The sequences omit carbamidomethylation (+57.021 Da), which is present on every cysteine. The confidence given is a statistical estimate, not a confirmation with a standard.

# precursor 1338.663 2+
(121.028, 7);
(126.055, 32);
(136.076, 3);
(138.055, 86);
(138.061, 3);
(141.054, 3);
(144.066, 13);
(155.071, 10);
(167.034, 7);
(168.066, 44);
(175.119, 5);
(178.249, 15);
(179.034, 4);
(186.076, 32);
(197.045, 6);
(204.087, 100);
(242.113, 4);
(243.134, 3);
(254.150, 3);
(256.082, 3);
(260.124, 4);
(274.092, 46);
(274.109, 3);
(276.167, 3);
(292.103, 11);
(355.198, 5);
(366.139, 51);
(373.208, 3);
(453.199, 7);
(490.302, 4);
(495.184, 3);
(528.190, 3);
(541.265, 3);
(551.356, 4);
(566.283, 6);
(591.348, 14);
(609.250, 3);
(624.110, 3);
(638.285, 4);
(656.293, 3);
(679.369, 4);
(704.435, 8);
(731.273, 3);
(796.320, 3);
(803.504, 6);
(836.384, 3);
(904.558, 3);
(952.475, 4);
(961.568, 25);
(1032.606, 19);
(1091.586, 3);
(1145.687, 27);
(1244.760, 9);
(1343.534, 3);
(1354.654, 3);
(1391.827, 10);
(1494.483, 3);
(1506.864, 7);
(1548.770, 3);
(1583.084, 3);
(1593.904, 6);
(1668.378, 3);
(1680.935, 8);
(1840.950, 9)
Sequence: TGTLEGNYCSSDFVLAGTVITTITR
Certainty: secure
Monoisotopic mass: 2675.3112 Da
Intensity explained: 26%
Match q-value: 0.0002
Protein: Procollagen C-endopeptidase enhancer 2 (PCOLCE2, Q9UKZ9)
Protein positions: 304-328
Measured neutral mass: 2675.311 Da
Identified fragments:
175.119 y1
276.167 y2
490.302 y4
591.348 y5
704.435 y6
803.504 y7
904.558 y8
961.568 y9
1032.606 y10
1145.687 y11
1244.760 y12
1391.827 y13
1506.864 y14
1593.904 y15
1680.935 y16
1840.950 y17
260.124 b3
373.208 b4
836.384 b8
242.113 b3-18
355.198 b4-18
541.265 b6-18
656.293 b7-17
136.076 Y immonium

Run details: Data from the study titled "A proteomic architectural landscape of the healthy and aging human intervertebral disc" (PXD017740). Sample from Homo sapiens. Spatial proteomics of human lumbar intervertebral discs from a young and an aged cadaver, sampling 11 locations (outer and inner annulus fibrosus, nucleus pulposus and transition zone) across three disc levels to build a reference proteome and describe age-related changes. The sample: material: intervertebral disc; extract: 4M guanidine hydrochloride extract, tryptic peptides; fraction: high pH reversed-phase fraction 2. Digested with trypsin. Setup: Orbitrap Fusion Lumos, HCD.